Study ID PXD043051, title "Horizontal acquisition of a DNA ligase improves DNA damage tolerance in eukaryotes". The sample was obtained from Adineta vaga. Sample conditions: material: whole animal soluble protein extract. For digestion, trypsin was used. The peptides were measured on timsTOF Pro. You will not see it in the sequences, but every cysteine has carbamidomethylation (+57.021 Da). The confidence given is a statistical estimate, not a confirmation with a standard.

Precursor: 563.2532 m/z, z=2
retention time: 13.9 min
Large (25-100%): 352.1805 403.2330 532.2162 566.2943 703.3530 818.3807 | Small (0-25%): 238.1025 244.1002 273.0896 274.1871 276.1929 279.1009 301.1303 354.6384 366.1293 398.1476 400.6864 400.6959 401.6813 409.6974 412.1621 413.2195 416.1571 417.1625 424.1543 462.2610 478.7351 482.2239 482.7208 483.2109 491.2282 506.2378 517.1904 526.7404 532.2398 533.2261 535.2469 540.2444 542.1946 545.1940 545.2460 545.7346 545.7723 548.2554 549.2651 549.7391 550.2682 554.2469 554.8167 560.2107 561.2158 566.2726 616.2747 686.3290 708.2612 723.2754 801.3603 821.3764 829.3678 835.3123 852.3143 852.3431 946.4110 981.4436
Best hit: GSYDHYEVR, 0.99
Mods: none
Chemical formula: C49H68N14O17
Calculated monoisotopic mass: 1124.4887 Da
Explained intensity: 75%
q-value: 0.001
Measured neutral mass: 1124.492 Da
Cleavage: one end was not made by the enzyme
Peaks accounted for: 274.1871 (y2), 301.1303 (internal HY), 352.1805 (y5++), 366.1293 (internal SYD), 400.6864 (y6-H2O++), 403.2330 (y3), 409.6974 (y6++), 416.1571 (internal YDH), 482.2239 (y7-H2O++), 482.7208 (y7-H2O++ M+1), 491.2282 (y7++), 532.2162 (a5), 542.1946 (b5-H2O), 549.2651 (y4-NH3), 554.2469 (parent-H2O++), 560.2107 (b5), 566.2943 (y4), 686.3290 (y5-NH3), 703.3530 (y5), 723.2754 (b6), 801.3603 (y6-NH3), 818.3807 (y6), 852.3143 (b7), 981.4436 (y7)